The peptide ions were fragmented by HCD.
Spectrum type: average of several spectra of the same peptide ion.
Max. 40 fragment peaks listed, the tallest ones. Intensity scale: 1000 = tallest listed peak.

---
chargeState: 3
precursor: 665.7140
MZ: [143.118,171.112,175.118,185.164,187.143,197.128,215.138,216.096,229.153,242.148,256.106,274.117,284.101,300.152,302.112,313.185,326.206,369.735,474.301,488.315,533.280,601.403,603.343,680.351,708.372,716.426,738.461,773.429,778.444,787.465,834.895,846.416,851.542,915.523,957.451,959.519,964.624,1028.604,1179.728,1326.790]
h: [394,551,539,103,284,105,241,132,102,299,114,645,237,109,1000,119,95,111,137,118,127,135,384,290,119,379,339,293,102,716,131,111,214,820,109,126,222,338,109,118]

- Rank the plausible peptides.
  {"GLAPTTQF[+0.9840]DVLIHILSLR": "99%"}

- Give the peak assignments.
  175.118  y1
488.315  y4
601.403  y5
738.461  y6
369.735  y6(2+)
851.542  y7
964.624  y8
1326.790  y11
778.444  y13(2+)
171.112  b2
242.148  b3
474.301  y8-NH3(2+)
143.118  a2
300.152  PTT internal

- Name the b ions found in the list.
  b2 and b3.

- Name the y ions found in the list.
  y1, y4, y5, y6, y7, y8, y11 and y13.

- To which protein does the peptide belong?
  Dye-decolorizing peroxidase YfeX (yfeX, P76536), residues 85 to 102.